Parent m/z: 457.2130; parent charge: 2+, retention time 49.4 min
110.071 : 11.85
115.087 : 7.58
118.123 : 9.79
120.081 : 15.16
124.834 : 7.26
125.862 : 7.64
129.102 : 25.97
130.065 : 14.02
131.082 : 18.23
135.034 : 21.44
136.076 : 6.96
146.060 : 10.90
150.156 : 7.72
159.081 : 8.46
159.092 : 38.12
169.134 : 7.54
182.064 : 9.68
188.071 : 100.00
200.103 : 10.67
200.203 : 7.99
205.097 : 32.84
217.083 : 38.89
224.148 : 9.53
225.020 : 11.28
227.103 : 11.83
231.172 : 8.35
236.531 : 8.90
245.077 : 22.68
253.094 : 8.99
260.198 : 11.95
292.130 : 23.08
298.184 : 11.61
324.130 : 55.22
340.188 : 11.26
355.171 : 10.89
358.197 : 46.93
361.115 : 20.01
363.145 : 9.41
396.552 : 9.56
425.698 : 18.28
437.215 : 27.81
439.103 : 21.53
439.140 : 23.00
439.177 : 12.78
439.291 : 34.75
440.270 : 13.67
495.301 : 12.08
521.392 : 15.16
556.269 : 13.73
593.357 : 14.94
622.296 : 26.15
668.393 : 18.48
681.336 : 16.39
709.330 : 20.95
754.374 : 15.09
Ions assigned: [(110.071, "immonium H"), (159.092, "immonium W"), (205.097, "y1"), (292.130, "y2"), (324.130, "b3"), (355.171, "b7^2"), (437.215, "b4"), (622.296, "b6"), (681.336, "a7"), (709.330, "b7")]
Interpretation: ADHLANSW
Confidence: high, 95%
Formula: C40H56N12O13
Mass error: +2.7 ppm
Intensity explained: 26%
Cleavages seen: 4 of 7
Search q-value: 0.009
Species: Homo sapiens

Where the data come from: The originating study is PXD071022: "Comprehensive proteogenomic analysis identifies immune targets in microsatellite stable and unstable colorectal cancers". The sample comes from Homo sapiens. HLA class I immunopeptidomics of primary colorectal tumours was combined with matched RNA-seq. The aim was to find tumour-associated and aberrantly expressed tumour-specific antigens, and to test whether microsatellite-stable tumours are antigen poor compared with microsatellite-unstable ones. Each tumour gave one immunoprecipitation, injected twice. Conditions of this sample: material: primary tumor tissue (large intestine); clinical group: colorectal adenocarcinoma; extract: HLA class I peptides (W6/32 immunoprecipitation). Was there a digestion step? No, the peptides were measured without protease treatment. Acquisition instrument: Orbitrap Ascend.